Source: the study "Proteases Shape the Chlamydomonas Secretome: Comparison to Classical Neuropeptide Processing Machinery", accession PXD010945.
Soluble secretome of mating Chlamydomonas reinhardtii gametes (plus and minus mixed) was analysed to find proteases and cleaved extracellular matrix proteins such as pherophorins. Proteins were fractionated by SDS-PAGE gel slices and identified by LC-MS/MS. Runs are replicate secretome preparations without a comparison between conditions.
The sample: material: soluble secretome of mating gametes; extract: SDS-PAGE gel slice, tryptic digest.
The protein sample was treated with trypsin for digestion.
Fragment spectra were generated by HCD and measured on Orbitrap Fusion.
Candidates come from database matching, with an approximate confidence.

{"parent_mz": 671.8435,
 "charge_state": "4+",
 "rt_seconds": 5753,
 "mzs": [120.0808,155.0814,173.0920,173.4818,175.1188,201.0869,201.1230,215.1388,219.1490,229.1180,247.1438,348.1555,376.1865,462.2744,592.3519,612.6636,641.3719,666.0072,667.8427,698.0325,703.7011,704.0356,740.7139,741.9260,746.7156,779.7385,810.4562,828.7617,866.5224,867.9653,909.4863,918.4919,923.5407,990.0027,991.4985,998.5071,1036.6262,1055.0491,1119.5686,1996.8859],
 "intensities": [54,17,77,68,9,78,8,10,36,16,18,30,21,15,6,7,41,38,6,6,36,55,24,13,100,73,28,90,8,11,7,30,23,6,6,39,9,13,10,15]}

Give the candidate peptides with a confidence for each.
AEFVEIC[+57.0215]TDHGLEFIGPKPQQIR [firm]

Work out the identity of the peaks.
120.0808 immonium F; 155.0814 internal GP; 173.0920 a2+; 175.1188 y1+; 201.0869 b2+; 201.1230 internal VE-CO; 219.1490 internal FV-CO; 229.1180 internal VE; 247.1438 internal FV; 348.1555 b3+; 376.1865 internal EFV; 462.2744 y8++; 592.3519 y10++; 612.6636 y16+++; 641.3719 y5+; 666.0072 y17+++; 703.7011 y18+++; 704.0356 y18+++ 13C; 741.9260 y13++; 746.7156 y19+++; 779.7385 y20+++; 810.4562 y14++; 828.7617 y21+++; 866.5224 y7+; 867.9653 y15++; 909.4863 y16-H2O++; 918.4919 y16++; 923.5407 y8+; 990.0027 y17-NH3++; 998.5071 y17++; 1036.6262 y9+; 1055.0491 y18++; 1119.5686 y19++

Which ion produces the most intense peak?
What appears at m/z 746.7156 is y19+++, namely the last 19 residues (EICTDHGLEFIGPKPQQIR), charge 3+.

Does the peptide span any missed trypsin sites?
No missed cleavages.

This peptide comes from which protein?
Biotin carboxylase (CHLRE_08g359350v5, A0A2K3DGE7), residues 131 to 153.